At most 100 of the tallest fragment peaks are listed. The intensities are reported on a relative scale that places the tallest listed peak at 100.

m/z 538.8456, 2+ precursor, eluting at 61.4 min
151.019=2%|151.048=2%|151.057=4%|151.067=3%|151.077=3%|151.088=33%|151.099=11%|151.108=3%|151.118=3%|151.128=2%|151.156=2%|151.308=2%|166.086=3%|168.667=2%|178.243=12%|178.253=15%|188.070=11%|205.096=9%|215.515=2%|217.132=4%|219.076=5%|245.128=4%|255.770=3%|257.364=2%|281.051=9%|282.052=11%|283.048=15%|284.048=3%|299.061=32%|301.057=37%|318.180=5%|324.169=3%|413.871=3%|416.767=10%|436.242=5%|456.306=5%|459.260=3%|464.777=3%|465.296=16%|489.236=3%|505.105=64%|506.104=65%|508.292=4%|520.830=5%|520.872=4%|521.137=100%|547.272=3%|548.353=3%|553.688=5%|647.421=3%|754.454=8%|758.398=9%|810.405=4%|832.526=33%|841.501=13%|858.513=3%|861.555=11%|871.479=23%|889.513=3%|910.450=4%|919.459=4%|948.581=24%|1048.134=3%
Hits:
#1 KSTIVRLLF (prob. 90%)
Mods: none
Elemental formula: C51H89N13O12
Precursor error: +1.2 ppm
Bond coverage: 5 of 8
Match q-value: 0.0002
Species: Homo sapiens
Neutral mass: 1075.677 Da
Peak identities: 166.086 (y1), 456.306 (b8++), 548.353 (y4), 647.421 (y5), 861.555 (y7), 948.581 (y8)

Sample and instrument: The sample derives from Homo sapiens. Immunopeptidome study searching for HLA class I ligands derived from upstream open reading frames (uORFs) in malignant and benign tissues to find tumor-associated antigens. This deposit holds only benign CD34-enriched hematopoietic progenitor cells from five donors, each measured in 3 to 5 technical replicate injections. Sample conditions: material: CD34-enriched hematopoietic progenitor cells from mobilized blood; clinical group: benign (no hematological malignancy); extract: HLA class I peptides (W6/32 immunoaffinity); method: nano-LC-MS/MS, Orbitrap Fusion Lumos, CID, positive. Prep note: protease digestion skipped. These are CID spectra.